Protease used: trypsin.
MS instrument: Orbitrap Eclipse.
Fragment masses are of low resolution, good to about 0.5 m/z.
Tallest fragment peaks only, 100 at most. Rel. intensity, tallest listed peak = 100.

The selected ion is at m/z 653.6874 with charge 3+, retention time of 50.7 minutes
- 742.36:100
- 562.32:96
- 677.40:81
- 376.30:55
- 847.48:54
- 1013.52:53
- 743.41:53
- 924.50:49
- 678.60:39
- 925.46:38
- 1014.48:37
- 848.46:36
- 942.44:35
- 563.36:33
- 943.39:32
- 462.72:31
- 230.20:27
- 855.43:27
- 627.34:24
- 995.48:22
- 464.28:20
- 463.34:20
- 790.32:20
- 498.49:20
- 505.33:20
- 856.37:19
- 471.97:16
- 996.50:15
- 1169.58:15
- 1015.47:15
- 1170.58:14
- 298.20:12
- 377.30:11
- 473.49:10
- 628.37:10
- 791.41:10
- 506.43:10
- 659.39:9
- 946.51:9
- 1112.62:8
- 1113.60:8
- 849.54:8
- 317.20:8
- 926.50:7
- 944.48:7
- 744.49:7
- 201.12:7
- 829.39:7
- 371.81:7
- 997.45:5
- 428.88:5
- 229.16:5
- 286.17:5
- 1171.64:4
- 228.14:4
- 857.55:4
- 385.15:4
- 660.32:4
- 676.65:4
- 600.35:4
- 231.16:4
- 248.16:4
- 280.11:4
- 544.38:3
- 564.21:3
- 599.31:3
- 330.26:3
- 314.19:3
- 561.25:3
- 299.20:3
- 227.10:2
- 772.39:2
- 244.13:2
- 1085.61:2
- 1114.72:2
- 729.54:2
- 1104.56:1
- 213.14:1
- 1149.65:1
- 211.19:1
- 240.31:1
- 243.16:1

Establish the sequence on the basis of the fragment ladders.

Taking the precursor at m/z 653.6874 with its charge of 3+, we get a neutral mass of 1958.040 Da.

y series, read from the C-terminus, beginning at water plus a proton (19.018):
y1 376.30: +357.28 = K(+229.16)
y2 505.33: +129.03 = E
y3 562.32: +56.99 = G
y4 677.40: +115.08 = D
y5 790.32: +112.92 = L/I
y6 847.48: +57.16 = G
y7 946.51: +99.03 = V
y9 1104.56: +158.05 = a gap (could be A + S, or G + T, in either order)
From the final y ion to the full peptide (MH+): 854.49 = an open gap

Reading from the N-terminal end, the b series starts at a proton (1.007):
b1 317.20: +316.19 = S with the terminal +229.16
b2 464.28: +147.08 = F
b3 627.34: +163.06 = Y
b4 742.36: +115.02 = D
b5 855.43: +113.07 = L/I
b6 942.44: +87.01 = S
b7 1013.52: +71.08 = A
b8 1112.62: +99.10 = V
b9 1169.58: +56.96 = G

The match is (+229.16)-SFYDLSAVGLDGEK(+229.16) (calculated mass 1958.040 Da). Note that the steps do not separate L from I.

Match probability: 99%
Interpreted peaks: b1 (317.20), y1 (376.30), y1 isotope (377.30), b2 (464.28), b6++ (471.97), b7-H2O++ (498.49), y2 (505.33), y3 (562.32), y3 isotope (563.36), a3 (599.31), y10-H2O++ (600.35), b3 (627.34), b3 isotope (628.37), y4-H2O (659.39), y4 (677.40), b4 (742.36), b4 isotope (743.41), y5-H2O (772.39), y5 (790.32), y5 isotope (791.41), y6-H2O (829.39), y6 (847.48), y6 isotope (848.46), b5 (855.43), b5 isotope (856.37), b6-H2O (924.50), b6 (942.44), y7 (946.51), b7-H2O (995.48), b7-H2O isotope (996.50), b7 (1013.52), b7 isotope (1014.48), y9 (1104.56), b8 (1112.62), b9 (1169.58), b9 isotope (1170.58)